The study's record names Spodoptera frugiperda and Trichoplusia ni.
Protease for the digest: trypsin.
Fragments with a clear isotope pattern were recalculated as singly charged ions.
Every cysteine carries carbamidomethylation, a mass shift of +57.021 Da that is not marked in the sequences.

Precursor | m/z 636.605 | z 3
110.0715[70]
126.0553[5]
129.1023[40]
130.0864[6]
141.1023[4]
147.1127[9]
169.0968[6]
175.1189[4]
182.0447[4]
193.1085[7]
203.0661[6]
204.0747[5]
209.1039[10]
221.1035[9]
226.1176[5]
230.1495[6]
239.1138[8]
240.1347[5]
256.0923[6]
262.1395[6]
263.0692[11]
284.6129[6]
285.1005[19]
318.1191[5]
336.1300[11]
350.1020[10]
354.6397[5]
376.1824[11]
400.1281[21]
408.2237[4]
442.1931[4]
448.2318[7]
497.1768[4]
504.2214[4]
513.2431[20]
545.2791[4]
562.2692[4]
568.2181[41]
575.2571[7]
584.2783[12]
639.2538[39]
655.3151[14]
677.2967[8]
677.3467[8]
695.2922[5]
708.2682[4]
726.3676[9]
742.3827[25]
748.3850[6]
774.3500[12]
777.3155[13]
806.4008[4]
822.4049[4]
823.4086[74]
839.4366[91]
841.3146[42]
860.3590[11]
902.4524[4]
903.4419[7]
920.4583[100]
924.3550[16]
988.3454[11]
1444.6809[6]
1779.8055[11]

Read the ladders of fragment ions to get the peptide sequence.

The precursor's neutral mass is 1906.793 Da, given m/z 636.605 and charge 3+.

y series (read from the C-terminus; start 19.018, water plus a proton):
y1 147.1127: +128.0949 = K
y2 262.1395: +115.0268 = D
y3 376.1824: +114.0429 = N
y4 513.2431: +137.0607 = H
y5 584.2783: +71.0352 = A
y6 655.3151: +71.0368 = A
y8 823.4086: +168.0935 = a gap that could be A + P
y9 920.4583: +97.0497 = P
The gap from the last y ion to the whole peptide (MH+) is 987.34, which corresponds to residues left unassigned

b-ion series, N-terminus onward, starting at 1.007 (a proton):
b2 285.1005: +284.0932 = a gap that could be H + M(+15.99)
b3 400.1281: +115.0276 = D
b4 497.1768: +97.0487 = P
b5 568.2181: +71.0413 = A
b6 639.2538: +71.0357 = A
b8 841.3146: +202.0608 = a gap that could be A + M, or D + S
b9 988.3454: +147.0308 = M(+15.99)

So far the sequence reads (284.0932 Da)DPAA(202.0608 Da)M[Oxidation]P(168.0935 Da)AAHNDK, with masses in place of the unread parts.

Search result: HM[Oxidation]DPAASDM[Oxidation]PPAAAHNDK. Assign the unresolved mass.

The gap of 284.0932 is HM[Oxidation], calculated 284.094.
The gap of 202.0608 is SD, calculated 202.059.
The gap of 168.0935 is PA, calculated 168.090.
Peptide mass: 1906.794 Da (calculated).

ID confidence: very high
Ion assignments: imm(H) at 110.07, y1-H2O at 129.10, y1-NH3 at 130.09, PA-CO internal at 141.10, y1 at 147.11, PA internal at 169.10, SD internal at 203.07, AH internal at 209.10, b2-CH4SO at 221.10, PAA internal at 240.13, y2 at 262.14, M[Oxidation]D internal at 263.07, b5++ at 284.61, b2 at 285.10, b3-CH4SO at 336.13, SDM[Oxidation] internal at 350.10, b7-H2O++ at 354.64, y3 at 376.18, b3 at 400.13, PPAAA internal at 408.22, PAASD internal at 442.19, PAAAH internal at 448.23, b4 at 497.18, b5-CH4SO at 504.22, y4 at 513.24, PPAAAH internal at 545.28, PAAAHN internal at 562.27, b5 at 568.22, b6-CH4SO at 575.26, y5 at 584.28, b6 at 639.25, y6 at 655.32, b8-CH4SO at 777.32, y8 at 823.41, b8 at 841.31, y9-H2O at 902.45, y9 at 920.46, b9-CH4SO at 924.36, b9 at 988.35, y15-CH4SO at 1444.68